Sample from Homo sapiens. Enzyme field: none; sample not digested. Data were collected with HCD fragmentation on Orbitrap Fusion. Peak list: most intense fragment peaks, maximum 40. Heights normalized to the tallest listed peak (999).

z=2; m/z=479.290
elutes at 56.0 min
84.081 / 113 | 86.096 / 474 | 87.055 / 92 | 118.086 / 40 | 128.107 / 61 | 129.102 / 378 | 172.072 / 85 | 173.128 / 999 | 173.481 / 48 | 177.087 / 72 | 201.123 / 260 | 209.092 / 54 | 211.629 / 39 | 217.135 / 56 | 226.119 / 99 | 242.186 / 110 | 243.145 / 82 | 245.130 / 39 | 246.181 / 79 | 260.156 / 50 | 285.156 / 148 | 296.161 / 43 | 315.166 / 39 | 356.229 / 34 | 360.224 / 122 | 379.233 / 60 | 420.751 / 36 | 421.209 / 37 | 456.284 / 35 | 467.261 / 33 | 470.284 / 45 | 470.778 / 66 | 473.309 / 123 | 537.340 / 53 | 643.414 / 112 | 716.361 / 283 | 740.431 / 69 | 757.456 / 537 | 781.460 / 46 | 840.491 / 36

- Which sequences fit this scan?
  {"SINGLINKV": "very strong, 99%"}

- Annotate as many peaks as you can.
  - 84.081: imm(K-17)
- 86.096: imm(L/I)
- 87.055: imm(N)
- 118.086: y1
- 172.072: internal NG
- 173.128: a2
- 201.123: b2
- 243.145: internal NK
- 246.181: y2
- 285.156: internal ING
- 315.166: b3
- 356.229: internal INK
- 360.224: y3
- 379.233: y7(2+)
- 420.751: b8(2+)
- 456.284: y4-17
- 467.261: b5-18
- 470.284: prec-18(2+)
- 470.778: prec-17(2+)
- 473.309: y4
- 643.414: y6
- 740.431: y7-17
- 757.456: y7
- 840.491: b8
Further peaks fit a co-eluting peptide: KIPPTPFSA/2 at m/z 479.27, with y2 177.087, b2 242.186, y4 421.209, b5 537.340, y7 716.361, b7 781.460